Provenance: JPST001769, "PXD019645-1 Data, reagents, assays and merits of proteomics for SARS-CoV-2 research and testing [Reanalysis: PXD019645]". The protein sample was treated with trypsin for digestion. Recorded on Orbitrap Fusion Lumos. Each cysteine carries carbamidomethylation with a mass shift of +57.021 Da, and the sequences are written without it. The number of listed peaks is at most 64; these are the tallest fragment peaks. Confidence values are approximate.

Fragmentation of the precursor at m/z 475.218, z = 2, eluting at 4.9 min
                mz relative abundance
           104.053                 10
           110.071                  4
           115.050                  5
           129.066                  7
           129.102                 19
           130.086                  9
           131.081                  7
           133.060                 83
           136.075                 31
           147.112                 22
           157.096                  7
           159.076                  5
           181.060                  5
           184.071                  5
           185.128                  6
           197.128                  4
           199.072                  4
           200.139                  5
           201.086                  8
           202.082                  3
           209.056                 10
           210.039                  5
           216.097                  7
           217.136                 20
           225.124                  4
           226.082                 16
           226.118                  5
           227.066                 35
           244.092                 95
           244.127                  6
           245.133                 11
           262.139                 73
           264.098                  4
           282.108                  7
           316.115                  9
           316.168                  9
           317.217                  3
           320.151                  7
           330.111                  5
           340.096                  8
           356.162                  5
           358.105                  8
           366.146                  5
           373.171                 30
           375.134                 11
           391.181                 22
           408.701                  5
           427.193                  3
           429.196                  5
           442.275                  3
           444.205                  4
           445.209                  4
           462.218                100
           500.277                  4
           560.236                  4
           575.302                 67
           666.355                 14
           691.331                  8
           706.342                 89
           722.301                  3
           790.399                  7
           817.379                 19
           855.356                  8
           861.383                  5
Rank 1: DQMIAEDK
Match probability: 0.99
Mods: none | Chemical formula: C38H64N10O16S | Matched intensity: 70% | Bond coverage: 6 of 7 | Precursor neutral mass: 948.421 Da
Ions assigned:
104.05	imm M
129.10	y1-18
130.09	y1-17
147.11	y1
185.13	int IA
201.09	int AE
216.10	a2
217.14	int MI-28
226.08	b2-18
227.07	b2-17
244.09	b2
244.13	y2-18
245.13	int MI
262.14	y2
316.12	int AED
316.17	int MIA
358.11	b3-17
373.17	y3-18
375.13	b3
391.18	y3
408.70	y7-18^2
429.20	int IAED
444.21	y4-18
445.21	int MIAE
462.22	y4
575.30	y5
706.34	y6
817.38	y7-17